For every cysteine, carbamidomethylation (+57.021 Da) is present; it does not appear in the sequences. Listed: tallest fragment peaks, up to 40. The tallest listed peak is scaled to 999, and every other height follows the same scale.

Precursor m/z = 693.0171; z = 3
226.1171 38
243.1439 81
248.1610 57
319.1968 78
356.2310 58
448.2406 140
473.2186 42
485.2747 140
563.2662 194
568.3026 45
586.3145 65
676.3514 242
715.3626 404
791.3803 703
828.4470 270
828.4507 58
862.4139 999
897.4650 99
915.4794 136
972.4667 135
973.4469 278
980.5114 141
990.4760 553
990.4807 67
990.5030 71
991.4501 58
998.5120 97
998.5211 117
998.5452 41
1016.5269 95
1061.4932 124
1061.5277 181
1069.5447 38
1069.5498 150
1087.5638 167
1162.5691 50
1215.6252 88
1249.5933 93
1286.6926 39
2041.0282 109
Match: NKLETELSTAQADLDEATK (secure)
Monoisotopic mass: 2076.0223 Da | Error: +3.5 ppm | Cleavages seen: 16 of 18 | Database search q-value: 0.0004 | Neutral mass: 2076.029 Da | Stretches of unproven order: N1-K2, T18-K19
Peak labels: y2 = 248.1610; y3 = 319.1968; y4 = 448.2406; y5 = 563.2662; y6 = 676.3514; y7 = 791.3803; y8 = 862.4139; y9 = 990.4760; y11 = 1162.5691; y12 = 1249.5933; b2 = 243.1439; b3 = 356.2310; b4 = 485.2747; b5 = 586.3145; b6 = 715.3626; b7 = 828.4470; b8 = 915.4794; b9 = 1016.5269; b10 = 1087.5638; b11 = 1215.6252; y9-H2O = 972.4667; y9-NH3 = 973.4469; b2-NH3 = 226.1171; b5-H2O = 568.3026; b8-H2O = 897.4650; b9-H2O = 998.5120; b10-H2O = 1069.5498

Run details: The sample originates from Strongyloides stercoralis. Conditions of this sample: material: infective third-stage larvae (iL3); time: 3 days agar plate culture; extract: RapiGest SF in TEAB lysate, tryptic digest. Digest: trypsin. Instrument | TripleTOF 5600.